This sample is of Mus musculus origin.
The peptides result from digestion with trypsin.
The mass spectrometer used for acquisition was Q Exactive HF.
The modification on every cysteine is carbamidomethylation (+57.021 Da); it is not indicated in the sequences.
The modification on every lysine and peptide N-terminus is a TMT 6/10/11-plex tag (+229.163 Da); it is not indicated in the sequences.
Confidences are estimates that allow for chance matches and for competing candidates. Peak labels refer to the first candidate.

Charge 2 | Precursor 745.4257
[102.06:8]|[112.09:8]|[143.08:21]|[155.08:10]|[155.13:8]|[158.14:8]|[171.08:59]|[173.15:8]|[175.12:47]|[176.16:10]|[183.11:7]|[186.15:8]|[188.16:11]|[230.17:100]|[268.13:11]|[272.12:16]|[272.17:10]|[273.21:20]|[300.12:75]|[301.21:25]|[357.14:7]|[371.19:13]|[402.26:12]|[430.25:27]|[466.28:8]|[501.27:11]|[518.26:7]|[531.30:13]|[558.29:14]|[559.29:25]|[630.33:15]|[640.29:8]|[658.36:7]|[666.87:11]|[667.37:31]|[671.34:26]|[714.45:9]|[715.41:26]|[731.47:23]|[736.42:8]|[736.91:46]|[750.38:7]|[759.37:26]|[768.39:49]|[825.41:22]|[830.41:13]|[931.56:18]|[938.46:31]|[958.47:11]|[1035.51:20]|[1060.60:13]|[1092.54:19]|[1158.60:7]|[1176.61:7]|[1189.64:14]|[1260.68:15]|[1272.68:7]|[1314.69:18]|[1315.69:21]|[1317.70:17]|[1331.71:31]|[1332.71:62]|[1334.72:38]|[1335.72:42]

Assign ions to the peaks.
y1 175.12
y4 731.47
y6 931.56
y6²⁺ 466.28
y7 1060.60
y8 1189.64
b1 301.21
b2 430.25
b3 559.29
b4 630.33
b5 759.37
b6 830.41
b7 958.47
y4-NH3 714.45
a1 273.21
a2 402.26
a3 531.30
precursor-H2O²⁺ 736.42
precursor-NH3²⁺ 736.91
AEA internal 272.12
imm(E) 102.06
imm(R-NH3) 112.09
tag ion 230.17

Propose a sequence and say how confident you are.
AEEAEAQKR (0.99)

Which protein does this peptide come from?
Plectin (Plec, Q9QXS1), residues 1627 to 1635.

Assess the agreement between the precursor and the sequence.
The calculated m/z comes out at 745.4224, for an error of +4.5 ppm.

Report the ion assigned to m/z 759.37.
What appears at m/z 759.37 is b5, namely the first 5 residues (AEEAE), charge 1+.

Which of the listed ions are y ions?
y1, y4, y6, y7 and y8.